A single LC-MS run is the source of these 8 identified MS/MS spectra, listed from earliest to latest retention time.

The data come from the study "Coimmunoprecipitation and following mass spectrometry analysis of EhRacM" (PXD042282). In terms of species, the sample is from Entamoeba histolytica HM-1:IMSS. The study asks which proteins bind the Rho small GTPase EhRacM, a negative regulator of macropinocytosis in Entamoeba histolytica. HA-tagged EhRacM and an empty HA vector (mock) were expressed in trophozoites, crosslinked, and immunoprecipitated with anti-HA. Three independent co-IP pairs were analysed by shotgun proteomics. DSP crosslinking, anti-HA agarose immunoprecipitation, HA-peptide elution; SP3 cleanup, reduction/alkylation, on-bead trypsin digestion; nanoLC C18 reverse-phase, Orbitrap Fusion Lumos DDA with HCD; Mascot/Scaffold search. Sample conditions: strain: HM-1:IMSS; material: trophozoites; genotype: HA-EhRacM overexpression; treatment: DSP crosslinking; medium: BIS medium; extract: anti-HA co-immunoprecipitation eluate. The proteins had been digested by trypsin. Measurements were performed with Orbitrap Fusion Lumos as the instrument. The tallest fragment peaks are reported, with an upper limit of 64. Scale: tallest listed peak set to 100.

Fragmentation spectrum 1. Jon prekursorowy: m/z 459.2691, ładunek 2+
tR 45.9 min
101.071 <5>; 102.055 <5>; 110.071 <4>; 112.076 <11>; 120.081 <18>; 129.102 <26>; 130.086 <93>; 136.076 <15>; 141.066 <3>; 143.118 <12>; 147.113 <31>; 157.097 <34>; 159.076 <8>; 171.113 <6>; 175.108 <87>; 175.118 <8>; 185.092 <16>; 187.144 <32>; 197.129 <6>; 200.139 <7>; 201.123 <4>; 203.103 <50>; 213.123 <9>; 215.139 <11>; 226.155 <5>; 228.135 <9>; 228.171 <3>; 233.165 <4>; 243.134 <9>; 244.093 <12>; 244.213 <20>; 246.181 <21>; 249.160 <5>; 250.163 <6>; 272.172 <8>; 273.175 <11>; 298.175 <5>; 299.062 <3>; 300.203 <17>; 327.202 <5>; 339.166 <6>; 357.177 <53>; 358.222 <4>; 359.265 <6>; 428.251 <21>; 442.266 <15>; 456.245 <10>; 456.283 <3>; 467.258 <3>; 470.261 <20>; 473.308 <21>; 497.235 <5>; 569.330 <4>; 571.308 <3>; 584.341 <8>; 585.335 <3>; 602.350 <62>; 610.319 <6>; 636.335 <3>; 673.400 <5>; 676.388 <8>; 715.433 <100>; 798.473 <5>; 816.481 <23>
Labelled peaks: 102.055 [E immonium] | 129.102 [y1-H2O] | 130.086 [y1-NH3] | 147.113 [y1] | 175.108 [a2] | 185.092 [b2-H2O] | 187.144 [TI-CO internal] | 197.129 [TI-H2O internal] | 200.139 [NI-CO internal] | 203.103 [b2] | 215.139 [TI internal] | 228.135 [NI internal] | 228.171 [y2-H2O] | 243.134 [IE internal] | 244.093 [EN internal] | 246.181 [y2] | 298.175 [b3-H2O] | 327.202 [NIV internal] | 339.166 [IEN-H2O internal] | 357.177 [IEN internal] | 358.222 [y6 2+] | 359.265 [y3] | 456.245 [ENIV internal] | 456.283 [y4-NH3] | 470.261 [IENI internal] | 473.308 [y4] | 584.341 [y5-H2O] | 602.350 [y5] | 715.433 [y6] | 798.473 [y7-H2O] | 816.481 [y7]
Proposed sequence: TTIENIVK, 99%
Modifications: none
Error: +0.8 ppm
Share of listed intensity explained: 72%

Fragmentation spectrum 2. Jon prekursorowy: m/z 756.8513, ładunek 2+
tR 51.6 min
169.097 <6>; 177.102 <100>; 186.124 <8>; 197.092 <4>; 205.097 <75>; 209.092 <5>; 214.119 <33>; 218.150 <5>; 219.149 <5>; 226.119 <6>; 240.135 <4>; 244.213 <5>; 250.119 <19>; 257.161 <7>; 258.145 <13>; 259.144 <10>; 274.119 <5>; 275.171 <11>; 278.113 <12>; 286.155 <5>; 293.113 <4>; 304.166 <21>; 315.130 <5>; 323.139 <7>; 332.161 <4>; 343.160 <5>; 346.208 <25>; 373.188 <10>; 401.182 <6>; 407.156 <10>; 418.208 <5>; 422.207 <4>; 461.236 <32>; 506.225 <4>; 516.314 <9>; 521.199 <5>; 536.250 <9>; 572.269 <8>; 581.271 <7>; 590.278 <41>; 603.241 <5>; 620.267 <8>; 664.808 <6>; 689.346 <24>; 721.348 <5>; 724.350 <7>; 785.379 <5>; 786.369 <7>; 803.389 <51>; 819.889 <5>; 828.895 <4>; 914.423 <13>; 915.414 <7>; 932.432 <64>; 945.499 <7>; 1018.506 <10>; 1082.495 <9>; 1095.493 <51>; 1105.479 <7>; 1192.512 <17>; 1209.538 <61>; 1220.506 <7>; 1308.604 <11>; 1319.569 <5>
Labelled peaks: 177.102 [a2] | 186.124 [VN-CO internal] | 205.097 [b2] | 214.119 [VN internal] | 250.119 [NY-CO internal] | 257.161 [y2-H2O] | 258.145 [y2-NH3] | 275.171 [y2] | 278.113 [NY internal] | 286.155 [b3-H2O] | 293.113 [YE internal] | 304.166 [b3] | 315.130 [DAQ internal] | 343.160 [ENV internal] | 346.208 [y3] | 401.182 [b4-NH3] | 407.156 [NYE internal] | 418.208 [b4] | 461.236 [y4] | 506.225 [VNYE internal] | 521.199 [NYEN internal] | 572.269 [y5-H2O] | 581.271 [b5] | 590.278 [y5] | 689.346 [y6] | 785.379 [y7-H2O] | 786.369 [y7-NH3] | 803.389 [y7] | 914.423 [y8-H2O] | 915.414 [y8-NH3] | 932.432 [y8] | 1095.493 [y9] | 1192.512 [y10-NH3] | 1209.538 [y10] | 1308.604 [y11]
Proposed sequence: GFVNYENVEDAQK, 99%
Modifications: none
Error: -0.8 ppm
Share of listed intensity explained: 80%

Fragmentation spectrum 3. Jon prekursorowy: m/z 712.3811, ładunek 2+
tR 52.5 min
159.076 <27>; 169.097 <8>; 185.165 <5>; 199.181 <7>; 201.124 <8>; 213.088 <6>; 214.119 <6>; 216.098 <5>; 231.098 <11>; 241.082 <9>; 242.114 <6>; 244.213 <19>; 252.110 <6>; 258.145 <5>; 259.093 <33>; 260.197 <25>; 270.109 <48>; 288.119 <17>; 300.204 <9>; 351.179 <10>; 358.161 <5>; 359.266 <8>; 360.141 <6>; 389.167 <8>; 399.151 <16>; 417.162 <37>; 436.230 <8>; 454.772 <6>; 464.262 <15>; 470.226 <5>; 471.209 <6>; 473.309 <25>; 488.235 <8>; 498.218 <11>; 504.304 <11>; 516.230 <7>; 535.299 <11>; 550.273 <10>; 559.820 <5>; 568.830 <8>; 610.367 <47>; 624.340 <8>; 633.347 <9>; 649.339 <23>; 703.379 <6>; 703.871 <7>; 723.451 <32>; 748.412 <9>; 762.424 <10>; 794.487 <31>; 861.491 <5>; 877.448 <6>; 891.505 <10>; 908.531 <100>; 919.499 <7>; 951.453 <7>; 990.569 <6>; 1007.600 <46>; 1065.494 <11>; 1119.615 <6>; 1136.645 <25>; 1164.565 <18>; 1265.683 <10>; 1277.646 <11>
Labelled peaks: 159.076 [b2] | 213.088 [TE-H2O internal] | 214.119 [VN internal] | 231.098 [TE internal] | 241.082 [EE-H2O internal] | 252.110 [HN internal] | 259.093 [EE internal] | 260.197 [y2] | 270.109 [b3-H2O] | 288.119 [b3] | 351.179 [HNV internal] | 358.161 [EEV internal] | 359.266 [y3] | 360.141 [TEE internal] | 389.167 [a4] | 399.151 [b4-H2O] | 417.162 [b4] | 436.230 [NALH internal] | 454.772 [y8 2+] | 464.262 [LHNV internal] | 473.309 [y4] | 488.235 [a5] | 498.218 [b5-H2O] | 504.304 [y9 2+] | 516.230 [b5] | 559.820 [y10-H2O 2+] | 568.830 [y10 2+] | 610.367 [y5] | 624.340 [y11-H2O 2+] | 633.347 [y11 2+] | 703.379 [precursor-H2O 2+] | 703.871 [precursor-NH3 2+] | 723.451 [y6] | 794.487 [y7] | 891.505 [y8-NH3] | 908.531 [y8] | 951.453 [b9] | 990.569 [y9-NH3] | 1007.600 [y9] | 1065.494 [b10] | 1119.615 [y10-NH3] | 1136.645 [y10] | 1164.565 [b11] | 1265.683 [y11] | 1277.646 [b12]
Proposed sequence: GTEEVNALHNVLK, 99%
Modifications: none
Error: +0.7 ppm
Share of listed intensity explained: 83%

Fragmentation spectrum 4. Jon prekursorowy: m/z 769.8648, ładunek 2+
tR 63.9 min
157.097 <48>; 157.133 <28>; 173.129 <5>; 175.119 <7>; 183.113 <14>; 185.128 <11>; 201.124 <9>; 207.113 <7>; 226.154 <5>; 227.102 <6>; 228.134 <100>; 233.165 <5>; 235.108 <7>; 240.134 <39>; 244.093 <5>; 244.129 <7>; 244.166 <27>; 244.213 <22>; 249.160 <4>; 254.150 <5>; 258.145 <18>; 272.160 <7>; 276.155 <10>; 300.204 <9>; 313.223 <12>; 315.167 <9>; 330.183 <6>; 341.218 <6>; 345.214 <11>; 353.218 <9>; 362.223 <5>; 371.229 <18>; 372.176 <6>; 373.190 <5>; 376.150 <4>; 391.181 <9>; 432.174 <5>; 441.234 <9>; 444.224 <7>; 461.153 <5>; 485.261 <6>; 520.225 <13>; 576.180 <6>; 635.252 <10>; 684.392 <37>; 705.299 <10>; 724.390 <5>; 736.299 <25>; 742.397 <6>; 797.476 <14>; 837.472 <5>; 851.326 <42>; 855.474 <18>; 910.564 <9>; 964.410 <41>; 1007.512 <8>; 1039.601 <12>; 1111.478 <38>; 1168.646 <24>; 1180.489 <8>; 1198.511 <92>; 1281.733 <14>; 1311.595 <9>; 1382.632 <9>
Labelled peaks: 157.097 [b2] | 157.133 [AI-CO internal] | 173.129 [IS-CO internal] | 183.113 [IS-H2O internal] | 185.128 [AI internal] | 201.124 [IS internal] | 207.113 [SF-CO internal] | 228.134 [b3] | 235.108 [SF internal] | 254.150 [AIS-H2O internal] | 258.145 [y2-H2O] | 272.160 [AIS internal] | 276.155 [y2] | 313.223 [a4] | 341.218 [b4] | 391.181 [y3] | 461.153 [DTDE internal] | 520.225 [y4] | 635.252 [y5] | 736.299 [y6] | 851.326 [y7] | 964.410 [y8] | 1111.478 [y9] | 1198.511 [y10] | 1311.595 [y11] | 1382.632 [y12]
Proposed sequence: GVAISFIDTDEDEK, 99%
Modifications: none
Error: +0.2 ppm
Share of listed intensity explained: 58%
Probably mixed in: EKIEEIIPEITPK (2+), giving 244.166 [y2] | 345.214 [y3] | 371.229 [b3] | 684.392 [y6] | 742.397 [b6] | 797.476 [y7] | 910.564 [y8] | 1039.601 [y9] | 1168.646 [y10] | 1281.733 [y11]

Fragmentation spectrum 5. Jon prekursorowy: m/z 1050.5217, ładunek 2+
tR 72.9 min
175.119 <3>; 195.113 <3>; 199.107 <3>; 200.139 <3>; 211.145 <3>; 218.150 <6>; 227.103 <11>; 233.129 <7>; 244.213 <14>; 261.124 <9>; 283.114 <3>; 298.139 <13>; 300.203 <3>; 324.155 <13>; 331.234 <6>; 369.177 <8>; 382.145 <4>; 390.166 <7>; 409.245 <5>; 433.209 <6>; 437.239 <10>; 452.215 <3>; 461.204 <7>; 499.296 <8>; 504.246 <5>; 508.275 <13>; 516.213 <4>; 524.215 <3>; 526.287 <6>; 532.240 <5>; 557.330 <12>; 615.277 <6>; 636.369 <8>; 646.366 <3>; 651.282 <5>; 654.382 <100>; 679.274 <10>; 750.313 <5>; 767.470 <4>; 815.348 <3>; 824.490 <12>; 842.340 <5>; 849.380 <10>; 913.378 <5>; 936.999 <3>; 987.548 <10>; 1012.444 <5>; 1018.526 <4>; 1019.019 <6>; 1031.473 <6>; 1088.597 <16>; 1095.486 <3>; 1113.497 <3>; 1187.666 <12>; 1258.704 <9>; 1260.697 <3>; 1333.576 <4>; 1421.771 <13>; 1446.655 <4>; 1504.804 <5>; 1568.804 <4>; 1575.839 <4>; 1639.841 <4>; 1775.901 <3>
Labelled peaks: 195.113 [PP internal] | 199.107 [PE-CO internal] | 200.139 [y2-H2O] | 211.145 [LP internal] | 218.150 [y2] | 227.103 [PE internal] | 233.129 [a2] | 261.124 [b2] | 298.139 [PEA internal] | 324.155 [PPE internal] | 331.234 [y3] | 369.177 [PEAA internal] | 382.145 [AM[Oxidation]Y internal] | 390.166 [b3] | 433.209 [a4] | 437.239 [LPPE internal] | 461.204 [b4] | 504.246 [a5] | 508.275 [PPELA internal] | 516.213 [PEAAM[Oxidation] internal] | 532.240 [b5] | 557.330 [y5] | 615.277 [b6-CH4SO] | 636.369 [y6-H2O] | 651.282 [a6] | 654.382 [y6] | 679.274 [b6] | 767.470 [y7] | 824.490 [y8] | 842.340 [b7] | 849.380 [b8-CH4SO] | 913.378 [b8] | 987.548 [y9] | 1012.444 [b9] | 1018.526 [precursor-CH4SO 2+] | 1019.019 [precursor-CH4SO 2+ 13C] | 1088.597 [y10] | 1095.486 [b10-H2O] | 1113.497 [b10] | 1187.666 [y11] | 1258.704 [y12] | 1333.576 [b12] | 1421.771 [y13] | 1446.655 [b13] | 1504.804 [y14-CH4SO] | 1568.804 [y14] | 1575.839 [y15-CH4SO] | 1639.841 [y15]
Proposed sequence: YPEAAM[Oxidation]YAVTYGLPPELAK, 99%
Modifications: oxidation on M6
Error: +0.2 ppm
Share of listed intensity explained: 85%

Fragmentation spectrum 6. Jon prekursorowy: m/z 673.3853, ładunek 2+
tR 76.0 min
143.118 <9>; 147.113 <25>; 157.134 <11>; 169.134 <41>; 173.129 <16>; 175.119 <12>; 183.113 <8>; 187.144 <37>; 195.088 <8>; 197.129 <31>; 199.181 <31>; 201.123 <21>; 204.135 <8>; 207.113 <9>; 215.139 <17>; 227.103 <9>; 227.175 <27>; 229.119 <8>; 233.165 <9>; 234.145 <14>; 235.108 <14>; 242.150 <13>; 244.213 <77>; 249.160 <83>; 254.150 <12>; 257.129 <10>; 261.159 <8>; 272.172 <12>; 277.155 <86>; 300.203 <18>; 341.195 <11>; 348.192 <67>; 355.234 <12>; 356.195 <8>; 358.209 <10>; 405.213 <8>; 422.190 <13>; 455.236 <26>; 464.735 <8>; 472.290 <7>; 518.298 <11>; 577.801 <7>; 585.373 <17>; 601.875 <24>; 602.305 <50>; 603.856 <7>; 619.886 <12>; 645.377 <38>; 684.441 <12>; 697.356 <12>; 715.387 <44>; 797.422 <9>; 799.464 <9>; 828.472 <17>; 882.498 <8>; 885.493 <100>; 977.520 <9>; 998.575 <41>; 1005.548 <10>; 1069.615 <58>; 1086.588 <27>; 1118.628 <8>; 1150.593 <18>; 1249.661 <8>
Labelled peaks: 147.113 [y1] | 195.088 [GH internal] | 199.181 [LI-CO internal] | 204.135 [y2] | 207.113 [YA-CO internal] | 227.175 [LI internal] | 233.165 [IF-CO internal] | 235.108 [YA internal] | 242.150 [ALG internal] | 249.160 [a2] | 261.159 [IF internal] | 277.155 [b2] | 341.195 [y3] | 348.192 [b3] | 355.234 [ALGL internal] | 405.213 [YALG internal] | 455.236 [y5] | 518.298 [b5] | 602.305 [y6] | 715.387 [y7] | 828.472 [y8] | 885.493 [y9] | 998.575 [y10] | 1069.615 [y11]
Proposed sequence: LYALGLIFGGHGK, 99%
Modifications: none
Error: +0.5 ppm
Share of listed intensity explained: 54%

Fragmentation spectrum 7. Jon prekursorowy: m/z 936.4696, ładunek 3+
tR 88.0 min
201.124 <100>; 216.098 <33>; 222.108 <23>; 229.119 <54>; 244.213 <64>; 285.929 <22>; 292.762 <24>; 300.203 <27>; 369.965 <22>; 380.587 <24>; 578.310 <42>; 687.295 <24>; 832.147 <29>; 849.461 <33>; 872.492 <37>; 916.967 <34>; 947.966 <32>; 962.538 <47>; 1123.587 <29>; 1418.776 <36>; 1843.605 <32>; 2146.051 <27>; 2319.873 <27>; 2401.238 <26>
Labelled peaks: 201.124 [a2] | 216.098 [SQ internal] | 229.119 [b2] | 578.310 [y4] | 849.461 [y7] | 916.967 [y16 2+] | 962.538 [y8] | 1418.776 [y12]
Proposed sequence: EVVEENFQEEGVSQQILSALFFHK, 90%
Modifications: none
Error: +2.0 ppm
Share of listed intensity explained: 45%

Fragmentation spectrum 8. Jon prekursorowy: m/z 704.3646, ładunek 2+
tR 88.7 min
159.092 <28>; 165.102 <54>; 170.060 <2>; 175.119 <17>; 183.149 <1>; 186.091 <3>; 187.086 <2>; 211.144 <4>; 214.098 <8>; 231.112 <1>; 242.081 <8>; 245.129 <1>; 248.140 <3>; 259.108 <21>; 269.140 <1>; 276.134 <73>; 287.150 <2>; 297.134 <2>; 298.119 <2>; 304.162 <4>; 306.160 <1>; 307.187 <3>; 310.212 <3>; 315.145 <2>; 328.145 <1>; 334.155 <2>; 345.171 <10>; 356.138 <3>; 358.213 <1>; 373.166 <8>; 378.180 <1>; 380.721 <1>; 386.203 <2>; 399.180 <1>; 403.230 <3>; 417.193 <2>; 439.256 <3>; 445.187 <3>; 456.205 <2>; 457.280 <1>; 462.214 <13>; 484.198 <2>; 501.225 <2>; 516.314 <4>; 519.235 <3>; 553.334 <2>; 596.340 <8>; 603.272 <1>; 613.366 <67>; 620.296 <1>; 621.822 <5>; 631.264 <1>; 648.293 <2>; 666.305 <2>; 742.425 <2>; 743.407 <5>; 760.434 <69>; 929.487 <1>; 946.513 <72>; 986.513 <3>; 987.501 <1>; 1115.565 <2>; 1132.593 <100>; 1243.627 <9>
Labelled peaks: 159.092 [W immonium] | 175.119 [y1] | 183.149 [PL-CO internal] | 211.144 [PL internal] | 245.129 [FP internal] | 248.140 [a2] | 259.108 [b2-NH3] | 276.134 [b2] | 287.150 [QW-CO internal] | 304.162 [y2] | 306.160 [WF-CO internal] | 307.187 [y5 2+] | 310.212 [PLV internal] | 315.145 [QW internal] | 334.155 [WF internal] | 345.171 [WW-CO internal] | 358.213 [FPL internal] | 373.166 [WW internal] | 380.721 [y6 2+] | 386.203 [y3-NH3] | 403.230 [y3] | 439.256 [PLVE internal] | 445.187 [b3-NH3] | 457.280 [FPLV internal] | 462.214 [b3] | 501.225 [QWW internal] | 516.314 [y4] | 596.340 [y5-NH3] | 613.366 [y5] | 620.296 [a4] | 621.822 [y9-H2O 2+] | 631.264 [b4-NH3] | 648.293 [b4] | 742.425 [y6-H2O] | 743.407 [y6-NH3] | 760.434 [y6] | 929.487 [y7-NH3] | 946.513 [y7] | 1115.565 [y8-NH3] | 1132.593 [y8] | 1243.627 [y9-NH3]
Proposed sequence: FQWWFPLVER, 99%
Modifications: none
Error: +0.8 ppm
Share of listed intensity explained: 84%